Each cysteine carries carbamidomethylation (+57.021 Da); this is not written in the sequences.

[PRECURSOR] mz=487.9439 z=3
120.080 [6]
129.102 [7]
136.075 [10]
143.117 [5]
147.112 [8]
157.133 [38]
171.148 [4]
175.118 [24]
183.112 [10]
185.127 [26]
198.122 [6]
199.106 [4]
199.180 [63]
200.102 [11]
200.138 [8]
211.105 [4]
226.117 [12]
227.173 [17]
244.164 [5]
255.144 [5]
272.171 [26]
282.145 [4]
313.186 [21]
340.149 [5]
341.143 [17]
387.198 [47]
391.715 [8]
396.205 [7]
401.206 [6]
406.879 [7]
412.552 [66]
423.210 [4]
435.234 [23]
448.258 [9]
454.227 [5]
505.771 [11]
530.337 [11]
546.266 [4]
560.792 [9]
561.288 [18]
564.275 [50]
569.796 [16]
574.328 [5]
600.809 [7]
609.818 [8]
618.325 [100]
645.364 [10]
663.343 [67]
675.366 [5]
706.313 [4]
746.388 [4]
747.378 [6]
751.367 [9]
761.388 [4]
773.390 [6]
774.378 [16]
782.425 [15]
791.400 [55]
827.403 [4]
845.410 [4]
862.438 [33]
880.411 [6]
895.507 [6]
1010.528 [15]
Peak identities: y1 at 175.118, y4 at 530.337, y5 at 645.364, y6 at 782.425, y6^2+ at 391.715, y7 at 895.507, y7^2+ at 448.258, y8 at 1010.528, y8^2+ at 505.771, y9^2+ at 569.796, y10^2+ at 618.325, y10^3+ at 412.552, b2 at 227.173, y3-17^2+ at 200.138, y9-18^2+ at 560.792, y9-17^2+ at 561.288, y10-17^2+ at 609.818, a2 at 199.180, int PQD at 341.143, int LPQD at 454.227, int PQDLHD at 706.313
Likeliest peptide: ILPQDLHDNLKR 0.99
Modifications: none
Molecular formula: C64H108N20O19
Calculated monoisotopic mass: 1460.8100 Da
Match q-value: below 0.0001
From protein: ATP-dependent RNA helicase glh-4 (glh-4, O76743)
Protein positions: 742-753
Organism: Caenorhabditis elegans
Measured neutral mass: 1460.810 Da
Order taken from the database: N9-K11

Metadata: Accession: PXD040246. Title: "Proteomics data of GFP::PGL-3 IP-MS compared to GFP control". The material is from Caenorhabditis elegans. Experimental condition: material: embryos; treatment: heat stress (26 °C); extract: GFP-Trap immunoprecipitation. Protease used: trypsin. Acquisition details: instrument Orbitrap Exploris 480, fragmentation HCD.